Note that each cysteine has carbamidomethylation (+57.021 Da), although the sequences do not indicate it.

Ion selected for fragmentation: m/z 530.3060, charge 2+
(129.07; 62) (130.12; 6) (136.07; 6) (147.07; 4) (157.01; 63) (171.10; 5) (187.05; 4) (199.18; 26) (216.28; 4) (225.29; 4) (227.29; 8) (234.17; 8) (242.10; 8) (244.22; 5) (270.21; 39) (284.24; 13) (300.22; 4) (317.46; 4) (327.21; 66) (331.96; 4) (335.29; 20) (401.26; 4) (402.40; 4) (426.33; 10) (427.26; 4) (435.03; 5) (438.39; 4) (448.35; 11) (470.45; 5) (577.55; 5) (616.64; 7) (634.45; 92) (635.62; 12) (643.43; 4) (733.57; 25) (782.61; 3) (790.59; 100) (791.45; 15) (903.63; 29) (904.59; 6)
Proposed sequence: (+43.01)-LLGVGELTSK, 0.90
Elemental formula: C46H82N12O16
Precursor error: +0.3 ppm
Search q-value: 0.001
Taxon: Methylorubrum extorquens
Stretches of unproven order: G5-E6
Identified fragments: y8 at 790.59 | y6 at 634.45 | b3 at 327.21 | b1 at 157.01 | a1 or y1-18 at 129.07 | b2 at 270.21 | y9 at 903.63 | y7 at 733.57 | y3 at 335.29 | y8 13C at 791.45 | y6 13C at 635.62 | y4 at 448.35 | b4 at 426.33 | y2 at 234.17 | y9 13C at 904.59 | y1 at 147.07 | y2-18 at 216.28

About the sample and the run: The sample was prepared from Methylorubrum extorquens PA1. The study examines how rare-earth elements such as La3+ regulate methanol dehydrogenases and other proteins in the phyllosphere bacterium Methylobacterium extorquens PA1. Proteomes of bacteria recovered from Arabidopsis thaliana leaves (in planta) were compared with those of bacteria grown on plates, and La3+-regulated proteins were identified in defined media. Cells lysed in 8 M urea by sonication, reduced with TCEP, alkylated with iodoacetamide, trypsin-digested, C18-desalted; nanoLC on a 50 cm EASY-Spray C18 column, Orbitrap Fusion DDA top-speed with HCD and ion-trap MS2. Sample details: strain: PA1; material: bacterial cells. Proteins were proteolysed with trypsin. For these measurements the instrument was Orbitrap Fusion and fragmentation was done by HCD. Fragment tolerance: 0.5 m/z.